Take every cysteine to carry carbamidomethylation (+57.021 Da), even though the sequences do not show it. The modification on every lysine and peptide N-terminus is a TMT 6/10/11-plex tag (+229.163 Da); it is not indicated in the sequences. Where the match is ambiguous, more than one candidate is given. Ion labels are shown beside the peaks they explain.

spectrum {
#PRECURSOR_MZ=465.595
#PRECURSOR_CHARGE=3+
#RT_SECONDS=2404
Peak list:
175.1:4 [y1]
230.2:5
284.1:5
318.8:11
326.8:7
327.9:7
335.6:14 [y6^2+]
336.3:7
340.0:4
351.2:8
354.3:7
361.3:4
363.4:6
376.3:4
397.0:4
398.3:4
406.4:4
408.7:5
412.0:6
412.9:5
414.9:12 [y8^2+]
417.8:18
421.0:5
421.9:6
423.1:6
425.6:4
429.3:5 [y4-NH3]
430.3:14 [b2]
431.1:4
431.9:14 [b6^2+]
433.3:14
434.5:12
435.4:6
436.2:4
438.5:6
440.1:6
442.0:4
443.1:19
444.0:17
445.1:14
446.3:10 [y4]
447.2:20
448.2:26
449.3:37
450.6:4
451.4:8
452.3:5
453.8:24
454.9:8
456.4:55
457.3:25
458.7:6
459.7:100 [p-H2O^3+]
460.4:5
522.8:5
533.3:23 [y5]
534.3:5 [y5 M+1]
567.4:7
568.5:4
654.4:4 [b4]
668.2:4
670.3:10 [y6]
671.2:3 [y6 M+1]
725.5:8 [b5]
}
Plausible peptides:
- SLHSAHSLASR, almost certain, 98%
Formula: C56[13C]4H100N19[15N]O18; Theoretical neutral mass: 1393.7629 Da; Matched intensity: 32%; Source protein: Protein transport protein Sec16A (SEC16A, O15027); Residues: 1356-1366; Species: Homo sapiens

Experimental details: The material is from Homo sapiens. The proteins underwent trypsin digestion. Setup: Orbitrap Fusion, CID. Low-resolution MS/MS; allow 0.5 m/z on fragment masses.